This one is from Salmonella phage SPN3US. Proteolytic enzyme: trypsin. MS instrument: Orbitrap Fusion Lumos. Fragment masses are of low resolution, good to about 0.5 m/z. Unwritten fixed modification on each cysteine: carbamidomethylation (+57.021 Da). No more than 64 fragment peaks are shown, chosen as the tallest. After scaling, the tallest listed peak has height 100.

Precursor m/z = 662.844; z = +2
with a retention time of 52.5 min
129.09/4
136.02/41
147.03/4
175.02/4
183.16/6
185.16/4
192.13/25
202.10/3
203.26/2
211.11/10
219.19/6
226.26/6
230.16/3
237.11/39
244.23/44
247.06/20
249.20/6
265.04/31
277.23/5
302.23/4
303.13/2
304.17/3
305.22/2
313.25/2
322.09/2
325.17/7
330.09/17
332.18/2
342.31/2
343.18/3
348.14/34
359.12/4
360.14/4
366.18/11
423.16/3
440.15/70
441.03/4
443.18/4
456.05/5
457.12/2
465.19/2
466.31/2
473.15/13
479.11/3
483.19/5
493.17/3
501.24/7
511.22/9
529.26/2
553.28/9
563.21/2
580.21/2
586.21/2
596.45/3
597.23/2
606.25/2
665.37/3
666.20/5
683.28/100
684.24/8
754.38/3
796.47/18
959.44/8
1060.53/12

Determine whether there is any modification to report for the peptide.
No, there is none to report.

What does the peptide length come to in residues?
The peptide has 11 residues.

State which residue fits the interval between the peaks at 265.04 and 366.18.
The gap equals 101.14 and corresponds to threonine (T), which has a residue mass of 101.05.

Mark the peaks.
- y1, 147.03
- y2, 244.23
- y3, 359.12
- y4, 473.15
- y6, 683.28
- y7, 796.47
- y8, 959.44
- y9, 1060.53
- b2, 265.04
- b3, 366.18
- b4, 529.26
- y1-H2O, 129.09
- y6-H2O, 665.37
- y6-NH3, 666.20
- b2-H2O, 247.06
- b3-H2O, 348.14
- b4-H2O, 511.22
- a2, 237.11
- a4, 501.24
- y6 iso1, 684.24

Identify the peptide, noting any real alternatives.
YTTYIPINDPK (confidence 99%)

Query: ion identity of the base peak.
m/z 683.28 corresponds to y6, i.e. the last 6 residues (PINDPK), charge 1+.